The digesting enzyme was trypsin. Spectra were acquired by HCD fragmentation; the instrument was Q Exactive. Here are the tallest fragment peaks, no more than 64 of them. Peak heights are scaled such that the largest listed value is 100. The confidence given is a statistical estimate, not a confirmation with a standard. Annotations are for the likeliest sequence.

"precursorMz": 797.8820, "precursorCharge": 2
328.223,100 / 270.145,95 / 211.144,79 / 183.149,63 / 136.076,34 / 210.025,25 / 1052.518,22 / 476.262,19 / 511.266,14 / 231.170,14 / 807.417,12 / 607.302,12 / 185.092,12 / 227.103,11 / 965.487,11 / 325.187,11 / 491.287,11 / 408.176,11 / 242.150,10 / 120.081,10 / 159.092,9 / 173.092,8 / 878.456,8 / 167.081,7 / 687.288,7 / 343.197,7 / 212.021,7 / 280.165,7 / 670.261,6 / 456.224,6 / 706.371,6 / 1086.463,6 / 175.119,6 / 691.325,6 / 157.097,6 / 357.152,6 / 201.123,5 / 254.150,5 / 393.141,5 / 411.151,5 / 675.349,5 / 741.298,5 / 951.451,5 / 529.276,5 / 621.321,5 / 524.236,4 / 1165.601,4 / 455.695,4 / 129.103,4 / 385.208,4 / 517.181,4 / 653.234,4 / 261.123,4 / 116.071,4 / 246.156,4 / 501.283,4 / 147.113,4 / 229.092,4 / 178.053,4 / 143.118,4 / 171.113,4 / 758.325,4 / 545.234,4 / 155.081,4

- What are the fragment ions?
  * 231.170 = y2
* 328.223 = y3
* 491.287 = y4
* 229.092 = b2
* 357.152 = b3
* 517.181 = b4
* 687.288 = b6
* 758.325 = b7
* 670.261 = b6-NH3
* 741.298 = b7-NH3
* 1086.463 = b11-H2O
* 242.150 = internal GIA
* 343.197 = internal GIAT
* 136.076 = imm. Y

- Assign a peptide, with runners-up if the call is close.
  NNQC[+57.0215]GIATSASYPLV (confidence 99%)

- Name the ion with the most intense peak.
  The annotation at m/z 328.223 is y3, which stands for the last 3 residues (PLV), charge 1+.